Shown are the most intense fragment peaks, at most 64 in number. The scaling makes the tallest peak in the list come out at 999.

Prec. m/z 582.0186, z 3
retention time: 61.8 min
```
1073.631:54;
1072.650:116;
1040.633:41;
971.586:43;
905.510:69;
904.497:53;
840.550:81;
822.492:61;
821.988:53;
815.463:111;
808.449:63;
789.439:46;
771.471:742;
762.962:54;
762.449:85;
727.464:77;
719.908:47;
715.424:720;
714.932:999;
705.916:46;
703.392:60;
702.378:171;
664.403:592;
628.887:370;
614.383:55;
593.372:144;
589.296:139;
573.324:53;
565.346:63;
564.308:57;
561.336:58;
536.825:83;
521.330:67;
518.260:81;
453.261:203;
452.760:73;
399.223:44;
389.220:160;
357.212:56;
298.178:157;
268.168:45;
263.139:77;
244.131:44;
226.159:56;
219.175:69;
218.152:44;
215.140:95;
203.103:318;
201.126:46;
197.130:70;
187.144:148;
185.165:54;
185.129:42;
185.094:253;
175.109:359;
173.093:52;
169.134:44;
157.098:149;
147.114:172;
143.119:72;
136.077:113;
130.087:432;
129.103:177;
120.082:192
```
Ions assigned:
  129.103 y(1)-H2O
  130.087 y(1)-NH3
  147.114 y(1)
  173.093 TA internal
  175.109 a(2)
  185.094 b(2)-H2O
  185.129 AI internal
  187.144 TL-CO internal
  197.130 TL-H2O internal
  201.126 y(2)-NH3
  203.103 b(2)
  215.140 TL internal
  218.152 y(2)
  244.131 TAA internal
  298.178 b(3)-H2O
  389.220 y(5)
  399.223 b(4)-H2O
  518.260 y(6)
  536.825 y(11)²⁺
  589.296 y(7)
  593.372 y(12)²⁺
  628.887 y(13)²⁺
  664.403 y(14)²⁺
  702.378 y(8)
  705.916 y(15)-H2O²⁺
  714.932 y(15)²⁺
  762.449 y(16)-H2O²⁺
  762.962 y(16)-NH3²⁺
  771.471 y(16)²⁺
  815.463 y(9)
  821.988 y(17)²⁺
  822.492 y(17)²⁺ 13C
  971.586 y(10)
  1072.650 y(11)
Matches: {"TTLTAAITK[Dimethyl]ILAEGGGAK": 0.90}
Error: +11.3 ppm
Intensity explained: 69%
Backbone bonds with an ion: 15 of 17
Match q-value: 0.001
Protein: Elongation factor Tu, mitochondrial (TUFM, P49411)
Order not fixed by the main ion series: none

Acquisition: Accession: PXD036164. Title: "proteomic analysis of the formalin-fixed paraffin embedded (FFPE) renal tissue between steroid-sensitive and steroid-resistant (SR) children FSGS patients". Sample source (organism): Homo sapiens. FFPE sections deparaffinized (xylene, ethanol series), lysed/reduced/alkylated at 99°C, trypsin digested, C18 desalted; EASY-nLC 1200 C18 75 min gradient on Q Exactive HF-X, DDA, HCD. The sample: material: kidney biopsy, formalin-fixed paraffin-embedded; clinical group: focal segmental glomerulosclerosis (children). Proteins were proteolysed with trypsin. Note that fragmentation was by HCD.